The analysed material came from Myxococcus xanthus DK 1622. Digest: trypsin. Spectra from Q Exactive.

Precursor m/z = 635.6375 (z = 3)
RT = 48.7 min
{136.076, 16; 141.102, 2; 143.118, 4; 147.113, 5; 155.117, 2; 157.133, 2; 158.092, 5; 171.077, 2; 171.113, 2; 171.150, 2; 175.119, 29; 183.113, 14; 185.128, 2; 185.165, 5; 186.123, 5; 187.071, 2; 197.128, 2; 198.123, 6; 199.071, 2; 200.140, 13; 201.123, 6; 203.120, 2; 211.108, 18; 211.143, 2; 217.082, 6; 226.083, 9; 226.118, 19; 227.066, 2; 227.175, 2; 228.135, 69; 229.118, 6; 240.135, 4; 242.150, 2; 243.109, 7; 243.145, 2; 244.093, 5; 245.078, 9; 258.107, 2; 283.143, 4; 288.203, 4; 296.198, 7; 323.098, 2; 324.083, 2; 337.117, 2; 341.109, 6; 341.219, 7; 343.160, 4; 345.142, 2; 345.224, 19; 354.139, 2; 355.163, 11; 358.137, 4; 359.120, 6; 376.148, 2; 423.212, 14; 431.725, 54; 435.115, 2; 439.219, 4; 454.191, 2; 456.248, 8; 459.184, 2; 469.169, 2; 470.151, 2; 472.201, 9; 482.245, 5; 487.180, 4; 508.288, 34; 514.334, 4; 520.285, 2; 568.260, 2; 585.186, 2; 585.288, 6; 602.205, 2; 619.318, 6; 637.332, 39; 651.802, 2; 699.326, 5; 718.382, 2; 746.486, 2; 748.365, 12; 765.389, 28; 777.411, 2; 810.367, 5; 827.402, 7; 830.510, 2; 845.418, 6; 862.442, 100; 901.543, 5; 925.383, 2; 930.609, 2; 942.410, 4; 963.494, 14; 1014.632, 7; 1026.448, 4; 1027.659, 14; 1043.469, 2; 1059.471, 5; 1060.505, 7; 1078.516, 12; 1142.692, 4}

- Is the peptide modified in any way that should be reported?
  Modifications to report: none.

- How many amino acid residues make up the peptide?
  Number of residues: 16.

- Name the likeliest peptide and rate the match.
  1) LNIDENQDTPQEYGIR: 99%

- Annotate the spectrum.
  136.076 → immonium Y
143.118 → int(GI-CO)
158.092 → y1-NH3
171.113 → int(GI)
175.119 → y1
198.123 → int(PQ-CO)
199.071 → int(DT-H2O)
200.140 → a2
201.123 → int(ID-CO)
211.108 → b2-NH3
217.082 → int(DT)
226.083 → int(EN-H2O)
226.118 → int(PQ)
227.066 → int(DE-H2O)
228.135 → b2
229.118 → int(ID)
243.109 → int(NQ)
244.093 → int(EN)
245.078 → int(DE)
258.107 → int(QE)
288.203 → y2
341.109 → int(DEN-H2O)
341.219 → b3
343.160 → int(NID)
345.142 → int(QDT)
345.224 → y3
355.163 → int(PQE)
358.137 → int(NQD)
359.120 → int(DEN)
423.212 → y7-NH3 2+
431.725 → y7 2+
439.219 → b4-NH3
456.248 → b4
459.184 → int(NQDT)
472.201 → int(NIDE)
482.245 → y8 2+
487.180 → int(DENQ)
508.288 → y4
568.260 → b5-NH3
585.288 → b5
619.318 → y5-H2O
637.332 → y5
651.802 → y11-H2O 2+
699.326 → b6
748.365 → y6-NH3
765.389 → y6
810.367 → b7-NH3
845.418 → y7-NH3
862.442 → y7
925.383 → b8-NH3
942.410 → b8
963.494 → y8
1026.448 → b9-NH3
1043.469 → b9
1060.505 → y9-H2O
1078.516 → y9
Likely co-fragmented peptide: KQLATVLGATLR, charge 2, m/z 635.90; its peaks: y8 830.510, y9 901.543, y10 1014.632, y11 1142.692